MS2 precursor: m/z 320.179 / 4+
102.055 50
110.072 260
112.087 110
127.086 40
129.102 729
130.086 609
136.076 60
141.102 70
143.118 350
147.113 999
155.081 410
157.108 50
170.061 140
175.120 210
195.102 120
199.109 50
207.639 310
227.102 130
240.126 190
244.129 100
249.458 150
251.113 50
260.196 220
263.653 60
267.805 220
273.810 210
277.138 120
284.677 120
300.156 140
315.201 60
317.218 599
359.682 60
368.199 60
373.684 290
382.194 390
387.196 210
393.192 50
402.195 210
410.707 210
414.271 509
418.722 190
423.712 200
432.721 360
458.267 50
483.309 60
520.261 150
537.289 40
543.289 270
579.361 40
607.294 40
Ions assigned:
ion	m/z
y1 +K	147.113
y2 +I	260.196
y3 +G	317.218
y4 +P	414.271
y4²⁺	207.639
b2 +KD	244.129
b4 +HR	537.289
b6²⁺ +PE	382.194
b7²⁺ +T	432.721
y1-H2O	129.102
y1-NH3	130.086
b2-NH3	227.102
b4-NH3	520.261
b6-NH3²⁺	373.684
b7-H2O²⁺	423.712
internal-PG-CO	127.086
internal-PG	155.081
internal-TP	199.109
E immonium	102.055
H immonium	110.072
R-NH3 immonium	112.087
Possible sequences:
1. KDHRPETPGIK [near certain, 99%]
Monoisotopic mass: 1276.6888 Da; Bond coverage: 7 of 10; Protein's organism: Mus musculus; Observed mass: 1276.687 Da; Order taken from the database: K1-D2, H3-R4, P5-E6

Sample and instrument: Source species: Mus musculus. Sample conditions: material: brain. Cleavage enzyme: trypsin. The instrument was Q Exactive.